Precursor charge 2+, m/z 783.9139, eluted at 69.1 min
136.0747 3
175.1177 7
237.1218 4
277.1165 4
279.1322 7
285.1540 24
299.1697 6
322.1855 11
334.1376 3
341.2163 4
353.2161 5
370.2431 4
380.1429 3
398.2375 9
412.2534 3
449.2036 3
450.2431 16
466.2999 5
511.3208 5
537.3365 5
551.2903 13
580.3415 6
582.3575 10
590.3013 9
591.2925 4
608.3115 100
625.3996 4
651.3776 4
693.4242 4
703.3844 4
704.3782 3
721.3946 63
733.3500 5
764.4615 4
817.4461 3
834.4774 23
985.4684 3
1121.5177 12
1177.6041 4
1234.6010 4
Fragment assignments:
- y1, 175.1177
- y2, 322.1855
- y3, 450.2431
- y4, 551.2903
- y5, 608.3115
- y6, 721.3946
- y7, 834.4774
- y8, 985.4684
- b3, 285.1540
- b4, 398.2375
- b5, 511.3208
- b6, 582.3575
- b7, 733.3500
- y5-H2O, 590.3013
- y6-H2O, 703.3844
- y7-NH3, 817.4461
- a4, 370.2431
- int(GQL), 299.1697
- int(GQLL), 412.2534
- int(LLAC(triox)), 449.2036
Proposed sequence: VGQLLAC(triox)LIGTQFR - 90%
PTMs: trioxidation on C7
Bond coverage: 11 of 13
Protein: Myeloperoxidase (Mpo, P11247)
Position in protein: 631-644
Species: Mus musculus
Measured neutral mass: 1565.813 Da
Order taken from the database: V1-Q3

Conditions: Organism: Mus musculus. Sample details: material: neutrophils; treatment: fMLP; bait GST-Rac1-G15A; extract: GST-Rac1-G15A pull-down, high-pH reversed-phase fractions. Protease used: trypsin. The fragmentation method was HCD, and the measurements were made on Orbitrap Fusion Lumos.